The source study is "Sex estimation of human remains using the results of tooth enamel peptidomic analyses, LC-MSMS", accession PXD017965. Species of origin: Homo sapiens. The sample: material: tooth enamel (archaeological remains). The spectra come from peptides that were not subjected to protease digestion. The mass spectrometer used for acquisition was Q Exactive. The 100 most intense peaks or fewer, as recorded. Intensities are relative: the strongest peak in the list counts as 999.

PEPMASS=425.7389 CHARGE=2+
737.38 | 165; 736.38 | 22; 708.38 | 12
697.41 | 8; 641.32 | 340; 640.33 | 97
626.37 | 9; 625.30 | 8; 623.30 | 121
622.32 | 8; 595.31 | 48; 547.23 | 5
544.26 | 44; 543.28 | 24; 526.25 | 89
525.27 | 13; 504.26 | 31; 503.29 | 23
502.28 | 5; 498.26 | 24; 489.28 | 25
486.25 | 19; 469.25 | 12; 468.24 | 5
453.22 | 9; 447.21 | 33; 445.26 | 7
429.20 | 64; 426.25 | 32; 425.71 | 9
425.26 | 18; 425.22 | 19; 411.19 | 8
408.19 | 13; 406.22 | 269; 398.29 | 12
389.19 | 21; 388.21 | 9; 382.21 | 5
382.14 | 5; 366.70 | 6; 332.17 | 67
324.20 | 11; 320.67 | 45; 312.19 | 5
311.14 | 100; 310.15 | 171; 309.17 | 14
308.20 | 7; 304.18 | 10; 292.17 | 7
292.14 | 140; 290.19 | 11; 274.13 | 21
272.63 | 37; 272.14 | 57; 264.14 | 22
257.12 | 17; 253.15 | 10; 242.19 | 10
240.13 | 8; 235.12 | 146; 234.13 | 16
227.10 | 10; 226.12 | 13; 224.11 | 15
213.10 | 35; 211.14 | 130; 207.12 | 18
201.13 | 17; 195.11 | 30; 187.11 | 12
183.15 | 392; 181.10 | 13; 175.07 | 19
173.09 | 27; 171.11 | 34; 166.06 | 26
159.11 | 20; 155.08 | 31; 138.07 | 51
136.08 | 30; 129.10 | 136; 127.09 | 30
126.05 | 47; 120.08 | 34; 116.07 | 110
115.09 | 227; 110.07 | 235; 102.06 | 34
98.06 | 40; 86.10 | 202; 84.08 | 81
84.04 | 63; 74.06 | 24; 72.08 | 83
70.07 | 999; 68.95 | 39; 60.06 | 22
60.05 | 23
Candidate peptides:
1. LPPHPGHP-[Amidated] | 0.99
PTMs: amidation on the C-terminus; Matched intensity: 62%; Neutral mass: 849.463 Da; Order not fixed by the main ion series: G6-H7
Peak annotations: y1 (115.09), y3 (309.17), y4 (406.22), y5 (543.28), y5^2+ (272.14), y6 (640.33), y6^2+ (320.67), y7 (737.38), b2 (211.14), b3 (308.20), b4 (445.26), b7 (736.38), y2-H2O (234.13), y4-H2O (388.21), b3-H2O (290.19), a2 (183.15), internal PG-CO (127.09), internal PG (155.08), internal PP (195.11), internal PH-CO (207.12), internal PH (235.12), internal HPG (292.14), internal PPH (332.17), internal PHPG (389.19), internal HPGH (429.20), internal PPHPG (486.25), internal PHPGH (526.25), internal PPHPGH (623.30), imm(P) (70.07), imm(L/I) (86.10), imm(H) (110.07)